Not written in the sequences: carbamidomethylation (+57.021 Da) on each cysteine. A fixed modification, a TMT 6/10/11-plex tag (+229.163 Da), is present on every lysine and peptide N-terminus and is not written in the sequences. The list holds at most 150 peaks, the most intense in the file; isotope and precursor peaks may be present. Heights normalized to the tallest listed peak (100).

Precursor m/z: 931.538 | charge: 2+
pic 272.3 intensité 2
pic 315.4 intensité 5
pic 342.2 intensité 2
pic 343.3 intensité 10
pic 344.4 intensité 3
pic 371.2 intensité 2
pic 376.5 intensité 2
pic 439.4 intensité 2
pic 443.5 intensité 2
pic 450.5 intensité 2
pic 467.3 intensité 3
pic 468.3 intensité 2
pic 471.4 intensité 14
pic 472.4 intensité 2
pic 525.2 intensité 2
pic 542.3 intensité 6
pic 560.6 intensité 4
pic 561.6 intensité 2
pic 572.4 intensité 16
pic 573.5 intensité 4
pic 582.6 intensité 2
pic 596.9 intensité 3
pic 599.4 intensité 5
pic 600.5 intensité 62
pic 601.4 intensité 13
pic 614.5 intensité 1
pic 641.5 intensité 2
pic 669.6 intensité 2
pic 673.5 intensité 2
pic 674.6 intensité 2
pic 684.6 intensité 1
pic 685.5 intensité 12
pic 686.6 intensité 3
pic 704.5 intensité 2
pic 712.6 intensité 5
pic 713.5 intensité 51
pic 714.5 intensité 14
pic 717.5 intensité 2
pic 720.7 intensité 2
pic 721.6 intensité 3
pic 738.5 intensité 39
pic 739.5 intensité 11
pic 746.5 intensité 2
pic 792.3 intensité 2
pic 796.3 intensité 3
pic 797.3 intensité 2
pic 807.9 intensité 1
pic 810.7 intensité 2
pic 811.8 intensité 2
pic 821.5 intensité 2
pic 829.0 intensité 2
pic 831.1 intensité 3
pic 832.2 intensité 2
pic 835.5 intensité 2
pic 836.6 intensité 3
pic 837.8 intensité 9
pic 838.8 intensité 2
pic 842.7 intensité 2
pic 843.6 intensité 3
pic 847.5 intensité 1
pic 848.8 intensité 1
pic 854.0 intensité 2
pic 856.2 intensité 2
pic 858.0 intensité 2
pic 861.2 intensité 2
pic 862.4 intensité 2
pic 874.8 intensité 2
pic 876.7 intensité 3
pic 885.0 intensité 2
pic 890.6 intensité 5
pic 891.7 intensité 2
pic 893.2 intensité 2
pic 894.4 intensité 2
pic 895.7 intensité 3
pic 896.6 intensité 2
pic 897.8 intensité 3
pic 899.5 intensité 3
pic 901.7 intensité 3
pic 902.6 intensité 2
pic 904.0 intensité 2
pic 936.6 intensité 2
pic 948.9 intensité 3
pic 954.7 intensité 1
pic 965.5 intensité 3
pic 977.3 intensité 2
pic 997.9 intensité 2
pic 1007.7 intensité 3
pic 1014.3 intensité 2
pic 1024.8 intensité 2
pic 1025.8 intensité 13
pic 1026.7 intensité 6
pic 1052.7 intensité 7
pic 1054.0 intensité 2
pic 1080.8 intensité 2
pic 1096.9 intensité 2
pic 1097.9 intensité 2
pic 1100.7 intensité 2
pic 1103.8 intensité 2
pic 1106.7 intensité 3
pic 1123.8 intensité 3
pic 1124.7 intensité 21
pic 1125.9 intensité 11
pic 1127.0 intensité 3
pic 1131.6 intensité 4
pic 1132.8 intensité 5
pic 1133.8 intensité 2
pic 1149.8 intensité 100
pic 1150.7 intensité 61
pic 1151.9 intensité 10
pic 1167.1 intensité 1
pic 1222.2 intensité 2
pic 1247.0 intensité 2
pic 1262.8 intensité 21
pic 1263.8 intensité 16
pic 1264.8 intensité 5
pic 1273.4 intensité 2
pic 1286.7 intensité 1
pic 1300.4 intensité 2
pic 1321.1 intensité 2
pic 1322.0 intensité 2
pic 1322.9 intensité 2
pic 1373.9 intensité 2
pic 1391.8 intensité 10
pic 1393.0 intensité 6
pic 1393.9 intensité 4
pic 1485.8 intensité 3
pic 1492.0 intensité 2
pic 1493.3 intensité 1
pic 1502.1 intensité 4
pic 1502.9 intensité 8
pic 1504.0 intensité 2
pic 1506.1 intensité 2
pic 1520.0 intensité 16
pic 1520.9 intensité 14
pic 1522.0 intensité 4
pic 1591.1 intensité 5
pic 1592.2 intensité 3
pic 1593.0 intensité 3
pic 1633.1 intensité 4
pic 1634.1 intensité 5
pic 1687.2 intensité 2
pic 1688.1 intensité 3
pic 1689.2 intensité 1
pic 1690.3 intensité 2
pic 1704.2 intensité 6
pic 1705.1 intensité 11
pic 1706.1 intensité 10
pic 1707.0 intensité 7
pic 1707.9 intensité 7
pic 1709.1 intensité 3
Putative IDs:
* IQELPSQVPVGNVPR	secure
Theoretical neutral mass: 1861.0624 Da | Matched intensity: 68% | Bond coverage: 11 of 14 | From protein: DNA replication licensing factor MCM7 (MCM7, A0A7S3ZW66) | Location: 214-228
What each peak is: 315.4 a1, 343.3 b1, 467.3 y4-H2O, 471.4 b2, 472.4 b2 13C, 542.3 y5, 572.4 a3, 600.5 b3, 601.4 b3 13C, 685.5 a4, 713.5 b4, 714.5 b4 13C, 738.5 y7, 739.5 y7 13C, 837.8 y8, 838.8 y8 13C, 1007.7 b7-H2O, 1025.8 b7, 1026.7 b7 13C, 1052.7 y10, 1106.7 b8-H2O, 1124.7 b8, 1125.9 b8 13C, 1132.8 y11-NH3, 1133.8 y11-NH3 13C, 1149.8 y11, 1150.7 y11 13C, 1262.8 y12, 1263.8 y12 13C, 1391.8 y13, 1393.0 y13 13C, 1492.0 b12, 1502.9 y14-NH3, 1504.0 y14-NH3 13C, 1520.0 y14, 1520.9 y14 13C, 1591.1 b13, 1592.2 b13 13C, 1688.1 b14, 1689.2 b14 13C

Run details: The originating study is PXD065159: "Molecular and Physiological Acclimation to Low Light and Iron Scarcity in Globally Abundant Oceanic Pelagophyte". Sample species: Pelagomonas calceolata. Experimental condition: strain: CCMP1756; material: cells; medium: Aquil synthetic seawater; mixed conditions: iron replete, deplete and resupply at high and low light, day and night, plus pooled reference; fraction: 10. Protease: trypsin. The mass spectrometer used was LTQ Orbitrap Velos, with CID as the fragmentation method. Expect fragment mass errors of up to 0.5 m/z.